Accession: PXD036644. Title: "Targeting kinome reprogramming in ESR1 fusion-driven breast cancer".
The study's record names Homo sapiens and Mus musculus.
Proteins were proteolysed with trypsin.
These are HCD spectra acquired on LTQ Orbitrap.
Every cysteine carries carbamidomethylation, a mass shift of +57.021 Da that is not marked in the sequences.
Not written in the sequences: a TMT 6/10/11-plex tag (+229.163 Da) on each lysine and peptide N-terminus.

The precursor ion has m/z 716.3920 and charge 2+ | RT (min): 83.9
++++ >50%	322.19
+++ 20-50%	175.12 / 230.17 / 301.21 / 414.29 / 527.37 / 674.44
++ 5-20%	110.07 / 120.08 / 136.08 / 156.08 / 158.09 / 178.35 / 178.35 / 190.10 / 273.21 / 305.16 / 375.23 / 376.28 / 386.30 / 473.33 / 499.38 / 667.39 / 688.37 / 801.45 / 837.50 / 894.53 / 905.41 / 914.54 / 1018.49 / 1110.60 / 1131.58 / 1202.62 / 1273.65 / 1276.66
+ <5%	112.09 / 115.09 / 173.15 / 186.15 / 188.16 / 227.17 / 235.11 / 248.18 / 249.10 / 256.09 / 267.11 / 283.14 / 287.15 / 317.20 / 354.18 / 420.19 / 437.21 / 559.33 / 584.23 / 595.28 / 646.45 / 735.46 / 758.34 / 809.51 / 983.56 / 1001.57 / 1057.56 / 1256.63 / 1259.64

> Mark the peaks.
175.12 = y1, 322.19 = y2, 437.21 = y3, 595.28 = y5, 758.34 = y6, 905.41 = y7, 1018.49 = y8, 1131.58 = y9, 301.21 = b1, 414.29 = b2, 527.37 = b3, 674.44 = b4, 837.50 = b5, 894.53 = b6, 1110.60 = b8, 158.09 = y1-NH3, 305.16 = y2-NH3, 420.19 = y3-NH3, 273.21 = a1, 386.30 = a2, 499.38 = a3, 646.45 = a4, 809.51 = a5, 227.17 = int(LL), 112.09 = immonium R-NH3, 120.08 = immonium F, 136.08 = immonium Y, 230.17 = cleaved tag

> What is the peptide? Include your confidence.
ALLFYGTDFR (prob. 0.99)

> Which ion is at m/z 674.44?
The identity of the m/z 674.44 peak is b4: the first 4 residues (ALLF), charge 1+.